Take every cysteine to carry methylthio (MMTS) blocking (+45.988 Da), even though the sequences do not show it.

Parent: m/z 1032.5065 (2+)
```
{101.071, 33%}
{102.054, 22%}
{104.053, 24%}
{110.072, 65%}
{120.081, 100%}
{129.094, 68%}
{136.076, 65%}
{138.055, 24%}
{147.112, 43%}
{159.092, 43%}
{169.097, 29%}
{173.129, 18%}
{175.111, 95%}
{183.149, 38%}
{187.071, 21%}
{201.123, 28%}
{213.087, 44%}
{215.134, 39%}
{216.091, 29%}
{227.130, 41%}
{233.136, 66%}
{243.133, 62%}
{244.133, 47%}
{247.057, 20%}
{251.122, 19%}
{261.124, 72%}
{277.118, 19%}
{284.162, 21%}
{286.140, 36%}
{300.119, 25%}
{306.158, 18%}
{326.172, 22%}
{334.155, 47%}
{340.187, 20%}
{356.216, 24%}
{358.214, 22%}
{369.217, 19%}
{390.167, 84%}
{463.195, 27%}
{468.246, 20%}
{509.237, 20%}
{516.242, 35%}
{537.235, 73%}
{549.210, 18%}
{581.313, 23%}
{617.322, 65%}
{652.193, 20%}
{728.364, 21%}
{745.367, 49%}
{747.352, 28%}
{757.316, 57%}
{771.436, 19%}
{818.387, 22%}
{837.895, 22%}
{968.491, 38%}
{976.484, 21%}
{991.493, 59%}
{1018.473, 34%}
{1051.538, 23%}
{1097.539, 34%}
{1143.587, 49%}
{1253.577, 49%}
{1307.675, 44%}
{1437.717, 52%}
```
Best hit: TNGKDPELLEPIPYEFMA
Confidence: 60%
Next best: none found
Explained peaks:
mz,ion
102.054,immonium E
104.053,immonium M
120.081,immonium F
136.076,immonium Y
516.242,b5
757.316,y6
968.491,b9
1097.539,b10
1307.675,b12

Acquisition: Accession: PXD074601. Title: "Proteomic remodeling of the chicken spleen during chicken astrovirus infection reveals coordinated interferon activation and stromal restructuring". Taxonomy: Gallus gallus. Sample details: strain: specific-pathogen-free White Leghorn; material: spleen; time: 4 days post-infection. Digest: trypsin. Measurements were performed with Q Exactive as the instrument.